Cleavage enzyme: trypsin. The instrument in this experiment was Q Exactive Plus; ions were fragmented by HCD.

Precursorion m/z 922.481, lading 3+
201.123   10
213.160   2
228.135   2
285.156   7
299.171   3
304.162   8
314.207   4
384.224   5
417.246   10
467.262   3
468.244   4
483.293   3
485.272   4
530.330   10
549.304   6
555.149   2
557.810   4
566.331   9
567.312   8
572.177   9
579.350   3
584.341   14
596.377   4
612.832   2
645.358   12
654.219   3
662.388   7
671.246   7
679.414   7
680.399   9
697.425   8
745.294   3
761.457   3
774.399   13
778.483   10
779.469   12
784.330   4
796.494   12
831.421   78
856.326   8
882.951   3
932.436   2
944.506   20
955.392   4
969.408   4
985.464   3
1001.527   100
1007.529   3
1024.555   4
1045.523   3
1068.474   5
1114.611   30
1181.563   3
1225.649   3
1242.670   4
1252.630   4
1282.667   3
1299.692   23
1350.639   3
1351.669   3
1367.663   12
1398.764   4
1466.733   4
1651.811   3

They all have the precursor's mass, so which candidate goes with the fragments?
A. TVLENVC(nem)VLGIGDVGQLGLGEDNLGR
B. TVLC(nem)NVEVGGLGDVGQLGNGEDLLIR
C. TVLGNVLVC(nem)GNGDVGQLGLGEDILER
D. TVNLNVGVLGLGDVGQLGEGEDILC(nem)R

C, i.e. TVLGNVLVC(nem)GNGDVGQLGLGEDILER.

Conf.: secure, 99%
Assigned peaks: 1001.527 is y9+, 831.421 is y7+, 1114.611 is y10+, 1299.692 is y12+, 944.506 is y8+, 584.341 is b6+, 774.399 is y6+, 1367.663 is b13+, 779.469 is b8-NH3+, 645.358 is y5+, 796.494 is b8+, 778.483 is b8-H2O+, 417.246 is y3+, 530.330 is y4+, 201.123 is b2+, 566.331 is b6-H2O+, 680.399 is b7-NH3+, 567.312 is b6-NH3+, 697.425 is b7+, 304.162 is y2+, 679.414 is b7-H2O+, 285.156 is int LGN, 384.224 is int VLGN, 1242.670 is y11+, 1252.630 is b12+, 557.810 is y10++, 485.272 is b5+, 1466.733 is b14+, 1024.555 is b9+, 468.244 is b5-NH3+, 314.207 is b3+, 1398.764 is y13+, 1282.667 is y12-NH3+, 467.262 is b5-H2O+, 1225.649 is y11-NH3+, 1350.639 is b13-NH3+, 1007.529 is b9-NH3+, 299.171 is int GQL, 985.464 is y18++, 1651.811 is b16+, 612.832 is y11-H2O++, 213.160 is int VL, 228.135 is int GLG